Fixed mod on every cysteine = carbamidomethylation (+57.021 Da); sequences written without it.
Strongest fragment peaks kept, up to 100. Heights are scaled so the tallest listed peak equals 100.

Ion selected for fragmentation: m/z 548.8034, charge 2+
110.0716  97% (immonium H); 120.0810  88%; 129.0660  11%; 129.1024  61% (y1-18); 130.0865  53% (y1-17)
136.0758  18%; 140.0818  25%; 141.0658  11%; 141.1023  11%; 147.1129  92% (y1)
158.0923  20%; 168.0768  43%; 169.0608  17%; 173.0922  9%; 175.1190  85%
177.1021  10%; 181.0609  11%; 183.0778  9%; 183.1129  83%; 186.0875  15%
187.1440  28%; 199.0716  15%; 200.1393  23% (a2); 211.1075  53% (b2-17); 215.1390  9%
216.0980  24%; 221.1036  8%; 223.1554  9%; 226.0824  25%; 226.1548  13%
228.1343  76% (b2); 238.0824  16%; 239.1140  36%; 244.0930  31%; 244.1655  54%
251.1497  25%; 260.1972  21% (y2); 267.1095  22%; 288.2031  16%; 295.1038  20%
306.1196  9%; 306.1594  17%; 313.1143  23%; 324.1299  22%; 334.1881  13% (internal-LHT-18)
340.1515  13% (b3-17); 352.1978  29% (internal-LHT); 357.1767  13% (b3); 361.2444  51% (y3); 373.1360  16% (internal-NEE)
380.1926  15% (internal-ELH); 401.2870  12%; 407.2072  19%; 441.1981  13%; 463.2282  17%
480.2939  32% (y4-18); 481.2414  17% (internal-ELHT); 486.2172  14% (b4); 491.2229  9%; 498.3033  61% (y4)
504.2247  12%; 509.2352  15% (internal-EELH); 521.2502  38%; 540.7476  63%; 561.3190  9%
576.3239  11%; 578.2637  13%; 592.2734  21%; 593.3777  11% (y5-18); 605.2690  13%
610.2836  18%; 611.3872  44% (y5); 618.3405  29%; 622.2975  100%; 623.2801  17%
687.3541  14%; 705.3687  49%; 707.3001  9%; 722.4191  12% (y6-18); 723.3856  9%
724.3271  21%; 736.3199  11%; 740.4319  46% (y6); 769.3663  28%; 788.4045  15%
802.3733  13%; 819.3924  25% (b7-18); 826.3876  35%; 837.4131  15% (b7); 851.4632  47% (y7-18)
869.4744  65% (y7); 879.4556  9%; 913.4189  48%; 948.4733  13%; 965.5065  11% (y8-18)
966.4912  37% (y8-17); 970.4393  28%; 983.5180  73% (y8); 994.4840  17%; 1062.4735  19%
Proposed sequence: LNEELHTLK (confidence 99%)
Formula: C48H81N13O16
Calculated mass: 1095.5924 Da
Matched intensity: 41%
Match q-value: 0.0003
Stretches of unproven order: none

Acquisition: Species in the dataset: Spodoptera frugiperda and Trichoplusia ni. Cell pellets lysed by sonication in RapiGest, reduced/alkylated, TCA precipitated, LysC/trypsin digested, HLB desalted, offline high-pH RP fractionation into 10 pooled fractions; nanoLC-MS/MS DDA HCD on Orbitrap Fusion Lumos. Experimental condition: strain: Sf21; material: cells; extract: tryptic peptides, high pH reversed-phase prefractionated; method: MaxQuant Andromeda peak list, HCD FTMS. The proteins were cleaved with trypsin. The peak lists were processed by MaxQuant, which moves fragments of known charge to their 1+ m/z.